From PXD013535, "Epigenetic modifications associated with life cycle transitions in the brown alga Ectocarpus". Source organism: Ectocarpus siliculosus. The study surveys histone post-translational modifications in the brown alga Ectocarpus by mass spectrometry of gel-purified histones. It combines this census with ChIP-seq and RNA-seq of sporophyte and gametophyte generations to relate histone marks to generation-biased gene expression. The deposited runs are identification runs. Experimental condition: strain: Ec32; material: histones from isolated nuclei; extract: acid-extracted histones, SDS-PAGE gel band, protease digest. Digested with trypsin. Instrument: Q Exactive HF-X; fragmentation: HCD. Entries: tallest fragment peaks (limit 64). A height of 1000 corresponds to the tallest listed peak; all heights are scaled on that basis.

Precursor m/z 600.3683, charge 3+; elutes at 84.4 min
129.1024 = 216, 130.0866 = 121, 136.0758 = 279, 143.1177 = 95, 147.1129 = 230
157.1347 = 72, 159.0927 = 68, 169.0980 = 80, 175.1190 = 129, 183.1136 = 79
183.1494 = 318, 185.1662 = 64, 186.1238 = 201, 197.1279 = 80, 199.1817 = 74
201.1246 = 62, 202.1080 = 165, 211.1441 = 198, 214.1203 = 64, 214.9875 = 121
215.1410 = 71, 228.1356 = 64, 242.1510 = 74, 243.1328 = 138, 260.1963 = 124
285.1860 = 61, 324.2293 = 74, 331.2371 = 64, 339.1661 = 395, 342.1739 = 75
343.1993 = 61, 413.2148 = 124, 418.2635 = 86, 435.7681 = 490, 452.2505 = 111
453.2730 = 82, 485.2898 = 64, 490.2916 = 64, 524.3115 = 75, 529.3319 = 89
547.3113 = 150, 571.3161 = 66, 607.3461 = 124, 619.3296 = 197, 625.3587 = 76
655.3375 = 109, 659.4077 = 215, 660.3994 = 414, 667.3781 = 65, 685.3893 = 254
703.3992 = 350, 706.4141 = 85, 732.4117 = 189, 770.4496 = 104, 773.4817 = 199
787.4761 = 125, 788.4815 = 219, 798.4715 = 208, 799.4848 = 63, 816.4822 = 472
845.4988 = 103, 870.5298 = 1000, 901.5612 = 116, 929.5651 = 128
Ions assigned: 147.1129 y1, 418.2635 y4, 547.3113 y5, 660.3994 y6, 773.4817 y7, 870.5298 y8, 435.7681 y8^2, 529.3319 b5, 703.3992 b7, 816.4822 b8, 929.5651 b9, 129.1024 y1-H2O, 130.0866 y1-NH3, 201.1246 y4-NH3^2, 211.1441 b2-NH3, 685.3893 b7-H2O, 343.1993 b7-H2O^2, 798.4715 b8-H2O, 197.1279 int(TI-H2O), 215.1410 int(TI), 243.1328 int(LE), 324.2293 int(IIP), 453.2730 int(PLLE), 524.3115 int(PLLEA), 625.3587 int(PLLEAT)
Candidates, best first: {"KVSTISSIIPLLEATVK": "almost certain, 99%"}
Modified residues: none; Elemental formula: C82H147N19O25; Error: +0.8 ppm; Share of listed intensity explained: 53%; Bonds covered: 9 of 16; Protein match: Uncharacterized protein (Esi_0161_0060, D7FLV5); Species: Ectocarpus siliculosus; Observed mass: 1798.083 Da